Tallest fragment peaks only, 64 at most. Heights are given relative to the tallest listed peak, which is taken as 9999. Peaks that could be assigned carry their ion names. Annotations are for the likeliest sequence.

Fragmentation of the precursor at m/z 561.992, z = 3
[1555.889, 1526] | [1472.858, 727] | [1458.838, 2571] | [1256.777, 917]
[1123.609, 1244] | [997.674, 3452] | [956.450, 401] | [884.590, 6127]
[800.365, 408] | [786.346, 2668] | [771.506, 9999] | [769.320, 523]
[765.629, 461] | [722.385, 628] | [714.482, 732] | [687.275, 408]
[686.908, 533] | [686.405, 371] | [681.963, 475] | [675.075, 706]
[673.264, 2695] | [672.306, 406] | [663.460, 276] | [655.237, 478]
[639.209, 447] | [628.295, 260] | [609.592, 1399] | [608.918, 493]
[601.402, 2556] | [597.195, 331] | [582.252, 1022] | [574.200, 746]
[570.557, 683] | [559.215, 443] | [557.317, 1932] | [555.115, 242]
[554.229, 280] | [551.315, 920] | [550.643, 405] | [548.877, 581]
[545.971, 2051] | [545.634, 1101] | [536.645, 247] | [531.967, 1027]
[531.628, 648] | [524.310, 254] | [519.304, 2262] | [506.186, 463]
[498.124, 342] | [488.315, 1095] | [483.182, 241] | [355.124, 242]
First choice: unassigned
Precursor neutral mass: 1682.954 Da

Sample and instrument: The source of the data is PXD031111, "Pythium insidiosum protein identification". Organism(s): Pythium sp. PV So7. Sample details: strain: Pi-S; material: cell-free culture filtrate; medium: Sabouraud dextrose broth; time: 7 days; treatment: 37 °C (body temperature). The peptides come from proteins digested with trypsin. Instrument used: Bruker Daltonics micrOTOF series.